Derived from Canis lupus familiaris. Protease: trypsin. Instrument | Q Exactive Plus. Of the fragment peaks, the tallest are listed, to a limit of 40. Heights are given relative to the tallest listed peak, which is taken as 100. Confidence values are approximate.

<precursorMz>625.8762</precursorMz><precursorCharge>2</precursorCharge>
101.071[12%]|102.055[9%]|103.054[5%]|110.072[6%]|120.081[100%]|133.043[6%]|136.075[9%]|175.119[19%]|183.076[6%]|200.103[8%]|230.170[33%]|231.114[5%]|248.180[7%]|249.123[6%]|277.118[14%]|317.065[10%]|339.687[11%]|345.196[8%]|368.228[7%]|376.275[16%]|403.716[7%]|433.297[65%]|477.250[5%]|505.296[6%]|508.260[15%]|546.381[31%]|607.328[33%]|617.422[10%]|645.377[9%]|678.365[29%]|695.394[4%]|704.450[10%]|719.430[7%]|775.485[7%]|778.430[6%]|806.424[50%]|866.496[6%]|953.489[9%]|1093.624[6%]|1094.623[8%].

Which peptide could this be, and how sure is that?
[+229.1629]-FQLTFPLR - firm, 98%

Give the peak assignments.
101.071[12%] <imm Q>|102.055[9%] <?>|103.054[5%] <?>|110.072[6%] <?>|120.081[100%] <imm F>|133.043[6%] <?>|136.075[9%] <?>|175.119[19%] <y1+>|183.076[6%] <?>|200.103[8%] <?>|230.170[33%] <cleaved tag>|231.114[5%] <?>|248.180[7%] <?>|249.123[6%] <?>|277.118[14%] <?>|317.065[10%] <?>|339.687[11%] <?>|345.196[8%] <?>|368.228[7%] <y3-NH3+>|376.275[16%] <?>|403.716[7%] <?>|433.297[65%] <?>|477.250[5%] <?>|505.296[6%] <b2+>|508.260[15%] <?>|546.381[31%] <?>|607.328[33%] <?>|617.422[10%] <?>|645.377[9%] <?>|678.365[29%] <?>|695.394[4%] <?>|704.450[10%] <?>|719.430[7%] <b4+>|775.485[7%] <?>|778.430[6%] <?>|806.424[50%] <?>|866.496[6%] <b5+>|953.489[9%] <?>|1093.624[6%] <?>|1094.623[8%] <?>.

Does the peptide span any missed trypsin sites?
Zero missed sites.